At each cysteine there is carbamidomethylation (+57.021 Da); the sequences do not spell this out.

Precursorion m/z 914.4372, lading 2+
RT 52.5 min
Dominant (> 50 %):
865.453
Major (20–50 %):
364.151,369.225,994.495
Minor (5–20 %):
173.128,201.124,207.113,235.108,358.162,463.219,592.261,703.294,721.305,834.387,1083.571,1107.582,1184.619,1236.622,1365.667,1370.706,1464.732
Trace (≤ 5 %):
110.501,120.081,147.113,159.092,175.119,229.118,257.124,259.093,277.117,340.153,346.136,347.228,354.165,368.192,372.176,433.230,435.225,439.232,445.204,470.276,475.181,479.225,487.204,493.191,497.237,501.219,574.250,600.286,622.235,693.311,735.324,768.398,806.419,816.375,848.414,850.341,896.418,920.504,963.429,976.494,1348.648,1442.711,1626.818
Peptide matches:
  SFEVEEIEPPNSTPPR 90%
Modified residues: none
Formula: C80H122N20O29
Calculated mass: 1826.8687 Da
Species: Mus musculus
Explained peaks:
  120.081 immonium F
  175.119 y1
  207.113 a2
  229.118 internal EV
  235.108 b2
  259.093 internal EE
  277.117 internal FE
  340.153 internal EVE-H2O
  346.136 b3-H2O
  354.165 internal EEI-H2O
  358.162 internal EVE
  364.151 b3
  369.225 y3
  372.176 internal EEI
  433.230 y8++
  435.225 a4
  445.204 b4-H2O
  463.219 b4
  470.276 y4
  487.204 internal EVEE
  497.237 internal PPNST
  501.219 internal EEIE
  574.250 b5-H2O
  592.261 b5
  693.311 a6
  703.294 b6-H2O
  721.305 b6
  768.398 y7
  816.375 b7-H2O
  834.387 b7
  865.453 y8
  963.429 b8
  976.494 y9-H2O
  994.495 y9
  1107.582 y10
  1236.622 y11
  1348.648 y12-NH3
  1365.667 y12
  1464.732 y13
Probable co-eluting peptide: TVAGGAWTYNTTSAVTVK [z=2] - y1 147.113, b2 201.124, y3 347.228, y9 920.504, y10 1083.571, y11 1184.619, y16 1626.818

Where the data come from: Species: Mus musculus. Proteins were cut into peptides with trypsin. Instrument used: Orbitrap Exploris 480. Fragmentation used: HCD.